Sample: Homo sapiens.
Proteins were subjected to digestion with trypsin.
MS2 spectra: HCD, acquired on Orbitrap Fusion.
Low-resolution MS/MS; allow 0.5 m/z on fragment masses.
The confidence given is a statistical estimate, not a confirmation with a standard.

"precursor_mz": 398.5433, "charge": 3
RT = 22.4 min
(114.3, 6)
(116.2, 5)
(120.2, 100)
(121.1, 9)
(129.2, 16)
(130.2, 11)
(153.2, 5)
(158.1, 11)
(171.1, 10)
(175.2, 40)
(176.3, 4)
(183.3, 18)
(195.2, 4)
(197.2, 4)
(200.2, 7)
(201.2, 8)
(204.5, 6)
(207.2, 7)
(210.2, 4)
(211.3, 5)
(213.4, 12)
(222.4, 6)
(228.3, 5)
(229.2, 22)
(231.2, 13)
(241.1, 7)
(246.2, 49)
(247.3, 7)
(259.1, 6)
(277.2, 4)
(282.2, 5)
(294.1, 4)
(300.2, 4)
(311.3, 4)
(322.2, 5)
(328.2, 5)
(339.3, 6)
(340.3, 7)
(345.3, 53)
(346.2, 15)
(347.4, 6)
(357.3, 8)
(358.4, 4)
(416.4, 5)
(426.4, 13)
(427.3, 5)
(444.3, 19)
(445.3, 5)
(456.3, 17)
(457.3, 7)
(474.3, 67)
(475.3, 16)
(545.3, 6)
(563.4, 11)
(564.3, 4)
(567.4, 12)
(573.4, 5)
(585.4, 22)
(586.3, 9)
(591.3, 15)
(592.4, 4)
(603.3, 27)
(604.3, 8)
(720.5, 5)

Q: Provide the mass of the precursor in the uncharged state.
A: With 1.00728 as the proton mass, (m/z − 1.00728) × 3 = 1192.608 Da.

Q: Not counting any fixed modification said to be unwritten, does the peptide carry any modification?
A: Negative.

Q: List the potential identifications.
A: KVESFEEVAR (99%)

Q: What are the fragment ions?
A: 175.2 (y1), 246.2 (y2), 345.3 (y3), 474.3 (y4), 603.3 (y5), 228.3 (b2), 357.3 (b3), 444.3 (b4), 591.3 (b5), 720.5 (b6), 158.1 (y1-NH3), 328.2 (y3-NH3), 456.3 (y4-H2O), 585.4 (y5-H2O), 210.2 (b2-H2O), 340.3 (b3-NH3), 426.4 (b4-H2O), 573.4 (b5-H2O), 200.2 (a2), 120.2 (immonium F), 445.3 (b4 iso1), 475.3 (y4 iso1), 586.3 (y5-H2O iso1), 592.4 (b5 iso1), 604.3 (y5 iso1)

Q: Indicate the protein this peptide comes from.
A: D-amino-acid oxidase (DAO, P14920), residues 163 to 172.

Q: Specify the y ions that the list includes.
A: y1, y2, y3, y4 and y5.

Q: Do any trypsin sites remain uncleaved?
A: 1 (after K1).